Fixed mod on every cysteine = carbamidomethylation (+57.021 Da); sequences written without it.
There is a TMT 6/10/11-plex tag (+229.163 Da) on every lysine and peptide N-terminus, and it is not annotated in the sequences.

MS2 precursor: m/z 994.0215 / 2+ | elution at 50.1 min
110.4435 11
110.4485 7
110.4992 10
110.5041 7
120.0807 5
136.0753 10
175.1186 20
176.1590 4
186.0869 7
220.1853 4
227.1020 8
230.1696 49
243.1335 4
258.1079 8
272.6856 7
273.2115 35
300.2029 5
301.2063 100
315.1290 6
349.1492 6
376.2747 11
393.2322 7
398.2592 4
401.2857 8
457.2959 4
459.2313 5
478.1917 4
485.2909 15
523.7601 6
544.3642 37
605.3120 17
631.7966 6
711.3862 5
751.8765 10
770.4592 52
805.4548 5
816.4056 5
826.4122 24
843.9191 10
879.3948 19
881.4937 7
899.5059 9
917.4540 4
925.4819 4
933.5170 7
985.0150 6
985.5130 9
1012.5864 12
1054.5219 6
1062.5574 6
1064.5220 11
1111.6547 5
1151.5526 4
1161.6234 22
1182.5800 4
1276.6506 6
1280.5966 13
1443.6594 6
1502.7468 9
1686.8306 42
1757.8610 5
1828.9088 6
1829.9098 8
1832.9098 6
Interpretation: APSPEDVEQFQELLR
Estimated confidence: almost certain, 99%
Modified residues: only the fixed ones
Formula: C85[13C]4H140N21[15N]O29
Monoisotopic mass: 1986.0261 Da
Share of listed intensity explained: 56%
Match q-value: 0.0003
Organism: Oceanidesulfovibrio marinus
Observed mass: 1986.028 Da
Residues the ladder does not order: P4-E5, F10-E12
Fragment matches:
110.4435 11 unassigned
110.4485 7 unassigned
110.4992 10 unassigned
110.5041 7 unassigned
120.0807 5 immonium F
136.0753 10 unassigned
175.1186 20 y1
176.1590 4 unassigned
186.0869 7 unassigned
220.1853 4 unassigned
227.1020 8 internal PE
230.1696 49 tag ion
243.1335 4 internal EL
258.1079 8 internal EQ
272.6856 7 unassigned
273.2115 35 a1
300.2029 5 unassigned
301.2063 100 b1
315.1290 6 unassigned
349.1492 6 unassigned
376.2747 11 unassigned
393.2322 7 unassigned
398.2592 4 b2
401.2857 8 y3
457.2959 4 a3
459.2313 5 unassigned
478.1917 4 unassigned
485.2909 15 b3
523.7601 6 unassigned
544.3642 37 unassigned
605.3120 17 unassigned
631.7966 6 unassigned
711.3862 5 b5
751.8765 10 y12(2+)
770.4592 52 unassigned
805.4548 5 y6
816.4056 5 unassigned
826.4122 24 b6
843.9191 10 y14(2+)
879.3948 19 unassigned
881.4937 7 unassigned
899.5059 9 unassigned
917.4540 4 unassigned
925.4819 4 b7
933.5170 7 y7
985.0150 6 parent-18(2+)
985.5130 9 parent-17(2+)
1012.5864 12 unassigned
1054.5219 6 b8
1062.5574 6 y8
1064.5220 11 unassigned
1111.6547 5 unassigned
1151.5526 4 unassigned
1161.6234 22 y9
1182.5800 4 b9
1276.6506 6 y10
1280.5966 13 unassigned
1443.6594 6 unassigned
1502.7468 9 y12
1686.8306 42 y14
1757.8610 5 unassigned
1828.9088 6 unassigned
1829.9098 8 unassigned
1832.9098 6 unassigned
Probably co-isolated: YPDPNTFSEYGQELVIEPEPAK, 3+, precursor 994.51. Ions: y1 376.27, y3 544.36, b3 605.31, y5 770.46, b5 816.41, y6 899.51, b6 917.45, y7 1012.59, b7 1064.52, y8 1111.65, b8 1151.55, b9 1280.60, b10 1443.66

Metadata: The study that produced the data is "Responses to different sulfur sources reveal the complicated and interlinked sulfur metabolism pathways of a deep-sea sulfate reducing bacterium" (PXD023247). The analysed material came from Oceanidesulfovibrio marinus. Conditions of this sample: run type: fraction series; strain: CS1; material: cells. Digest: trypsin. MS/MS on Q Exactive Plus, fragmentation by HCD.